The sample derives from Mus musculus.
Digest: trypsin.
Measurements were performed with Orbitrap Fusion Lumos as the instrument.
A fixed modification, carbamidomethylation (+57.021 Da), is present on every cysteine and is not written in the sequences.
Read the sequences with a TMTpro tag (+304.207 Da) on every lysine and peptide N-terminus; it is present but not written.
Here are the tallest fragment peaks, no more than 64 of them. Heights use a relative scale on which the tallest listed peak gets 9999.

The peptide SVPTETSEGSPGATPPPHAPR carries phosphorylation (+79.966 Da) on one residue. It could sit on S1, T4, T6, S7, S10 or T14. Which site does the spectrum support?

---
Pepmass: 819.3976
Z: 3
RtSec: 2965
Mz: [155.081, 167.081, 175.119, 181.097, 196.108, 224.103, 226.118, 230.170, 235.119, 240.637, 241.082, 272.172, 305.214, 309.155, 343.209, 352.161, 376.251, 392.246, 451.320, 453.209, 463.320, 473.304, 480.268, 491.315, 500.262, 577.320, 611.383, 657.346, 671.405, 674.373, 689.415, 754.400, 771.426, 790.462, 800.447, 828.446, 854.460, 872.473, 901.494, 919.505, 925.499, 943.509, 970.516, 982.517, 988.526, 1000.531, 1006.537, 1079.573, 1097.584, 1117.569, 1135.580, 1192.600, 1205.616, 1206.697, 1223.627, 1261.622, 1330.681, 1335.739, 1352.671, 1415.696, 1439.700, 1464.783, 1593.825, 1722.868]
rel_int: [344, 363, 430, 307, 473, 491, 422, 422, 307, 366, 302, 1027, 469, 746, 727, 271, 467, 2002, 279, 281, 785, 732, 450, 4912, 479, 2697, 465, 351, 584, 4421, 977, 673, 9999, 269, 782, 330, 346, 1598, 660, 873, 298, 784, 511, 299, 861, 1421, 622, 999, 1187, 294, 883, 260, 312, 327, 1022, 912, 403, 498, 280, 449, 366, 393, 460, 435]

Compatible with b7 at 1006.537, b8 at 1135.580 and b9 at 1192.600: S10. Not compatible: S7. Fits S10, not T6: b6 at 919.505, b7 at 1006.537 and b8 at 1135.580. For y8 at 872.473, y10 at 1000.531 and y11 at 1097.584, S10 gives a match and placement on T14 gives none. S10 is the site: SVPTETSEGS[Phospho]PGATPPPHAPR.

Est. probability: 99%
What each peak is: 155.081 internal-PG | 175.119 y1 | 226.118 internal-PGA | 235.119 internal-PH | 240.637 y4 2+ | 272.172 y2 | 305.214 tag ion | 343.209 y3 | 392.246 b1 | 463.320 a2 | 473.304 b2-H2O | 480.268 y4 | 491.315 b2 | 500.262 internal-PPPHA | 577.320 y5 | 657.346 y6-NH3 | 671.405 b4-H2O | 674.373 y6 | 689.415 b4 | 754.400 y7-NH3 | 771.426 y7 | 800.447 b5-H2O | 854.460 y8-H2O | 872.473 y8 | 901.494 b6-H2O | 919.505 b6 | 925.499 y9-H2O | 943.509 y9 | 982.517 y10-H2O | 988.526 b7-H2O | 1000.531 y10 | 1006.537 b7 | 1079.573 y11-H2O | 1097.584 y11 | 1117.569 b8-H2O | 1135.580 b8 | 1192.600 b9 | 1223.627 y13-H3PO4 | 1261.622 b10-H3PO4 | 1352.671 y14-H3PO4 | 1415.696 b12-H3PO4 | 1439.700 y15-H3PO4